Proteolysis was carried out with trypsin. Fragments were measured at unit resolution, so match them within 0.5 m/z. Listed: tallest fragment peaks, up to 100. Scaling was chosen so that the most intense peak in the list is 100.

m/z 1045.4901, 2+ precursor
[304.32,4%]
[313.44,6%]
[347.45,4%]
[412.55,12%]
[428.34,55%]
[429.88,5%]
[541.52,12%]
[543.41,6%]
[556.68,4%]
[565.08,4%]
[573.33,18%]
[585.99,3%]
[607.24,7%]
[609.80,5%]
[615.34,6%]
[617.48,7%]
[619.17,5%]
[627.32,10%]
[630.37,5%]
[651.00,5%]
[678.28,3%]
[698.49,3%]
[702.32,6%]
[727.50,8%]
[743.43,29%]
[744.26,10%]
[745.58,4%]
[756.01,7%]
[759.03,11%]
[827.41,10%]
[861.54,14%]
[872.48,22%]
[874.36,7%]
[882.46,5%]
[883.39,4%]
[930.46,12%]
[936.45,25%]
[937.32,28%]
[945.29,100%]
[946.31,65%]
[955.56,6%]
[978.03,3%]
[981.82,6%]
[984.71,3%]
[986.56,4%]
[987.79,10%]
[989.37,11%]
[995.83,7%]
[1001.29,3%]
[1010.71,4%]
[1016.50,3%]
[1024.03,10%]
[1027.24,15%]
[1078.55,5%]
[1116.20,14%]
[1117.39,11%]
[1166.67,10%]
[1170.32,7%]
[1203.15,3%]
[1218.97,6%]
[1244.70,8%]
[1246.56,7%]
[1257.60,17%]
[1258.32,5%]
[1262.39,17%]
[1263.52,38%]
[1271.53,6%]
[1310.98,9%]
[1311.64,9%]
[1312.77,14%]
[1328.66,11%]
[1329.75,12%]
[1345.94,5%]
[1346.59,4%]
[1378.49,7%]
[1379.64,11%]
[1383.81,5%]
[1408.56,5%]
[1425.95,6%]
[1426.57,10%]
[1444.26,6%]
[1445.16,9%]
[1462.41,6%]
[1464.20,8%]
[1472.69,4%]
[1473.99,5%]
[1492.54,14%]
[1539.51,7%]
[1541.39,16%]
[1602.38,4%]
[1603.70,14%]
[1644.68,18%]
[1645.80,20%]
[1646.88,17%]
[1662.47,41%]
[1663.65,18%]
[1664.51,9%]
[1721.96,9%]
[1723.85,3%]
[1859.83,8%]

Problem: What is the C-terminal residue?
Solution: R, arginine.

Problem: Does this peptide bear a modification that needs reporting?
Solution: Negative.

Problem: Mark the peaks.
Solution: {"y4": 428.34, "y5": 541.52, "y7": 743.43, "y7 isotope": 744.26, "b8": 827.41, "y15^2+": 861.54, "y8": 872.48, "y17-H2O^2+": 936.45, "y17^2+": 945.29, "y18^2+": 989.37, "y11-NH3": 1246.56, "y11": 1263.52, "y12": 1378.49, "b13": 1462.41, "y13": 1492.54, "y14-NH3": 1603.70, "b15-H2O": 1644.68, "b15-H2O isotope": 1645.80, "b15": 1662.47, "b15 isotope": 1663.65}

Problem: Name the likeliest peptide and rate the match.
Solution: ISPATQNDFEDEDSLPVGR (confident, 99%)

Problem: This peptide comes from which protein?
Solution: Glyoxal oxidase (M408DRAFT_16683, A0A0C2XDS2), residues 392 to 410.

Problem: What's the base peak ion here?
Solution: At m/z 945.29 the ion is y17^2+, which denotes the last 17 residues (PATQNDFEDEDSLPVGR), charge 2+.

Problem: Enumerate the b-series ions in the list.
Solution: b8, b13 and b15.

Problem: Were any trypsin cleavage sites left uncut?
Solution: No missed cleavages.